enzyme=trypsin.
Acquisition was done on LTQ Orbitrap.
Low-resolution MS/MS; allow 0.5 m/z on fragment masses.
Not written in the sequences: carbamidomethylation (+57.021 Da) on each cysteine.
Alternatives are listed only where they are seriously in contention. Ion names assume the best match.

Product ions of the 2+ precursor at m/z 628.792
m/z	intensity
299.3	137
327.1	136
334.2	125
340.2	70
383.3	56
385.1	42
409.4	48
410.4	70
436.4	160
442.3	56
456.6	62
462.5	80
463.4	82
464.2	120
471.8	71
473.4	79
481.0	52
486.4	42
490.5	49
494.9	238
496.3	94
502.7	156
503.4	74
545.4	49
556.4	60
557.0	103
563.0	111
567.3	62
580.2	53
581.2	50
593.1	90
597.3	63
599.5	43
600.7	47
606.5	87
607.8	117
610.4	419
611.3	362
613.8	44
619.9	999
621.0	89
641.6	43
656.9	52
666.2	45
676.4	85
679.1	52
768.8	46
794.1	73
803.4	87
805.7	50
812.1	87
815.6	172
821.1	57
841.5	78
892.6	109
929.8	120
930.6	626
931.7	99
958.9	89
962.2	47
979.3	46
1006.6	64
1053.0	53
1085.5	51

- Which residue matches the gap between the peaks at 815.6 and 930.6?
  Subtraction gives 115.0, which matches the residue mass of aspartate (D) (115.0).

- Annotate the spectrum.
  436.4: y4+; 599.5: y5+ +Y; 815.6: y7+ +DT; 930.6: y8+ +D; 442.3: b3+ +YYD; 803.4: b6-H2O+; 299.3: a2+; 619.9: prec-H2O++; 931.7: y8+ M+1

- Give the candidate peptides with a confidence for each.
  YYDDTYPSVK(+6.02)
Probability: 0.98
Could also be: none found

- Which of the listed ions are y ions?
  y4, y5, y7 and y8.

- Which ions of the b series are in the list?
  b3.

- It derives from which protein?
  Coatomer subunit zeta-1 (Copz1, P61924), residues 30 to 39.

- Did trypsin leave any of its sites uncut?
  Missed cleavages: none.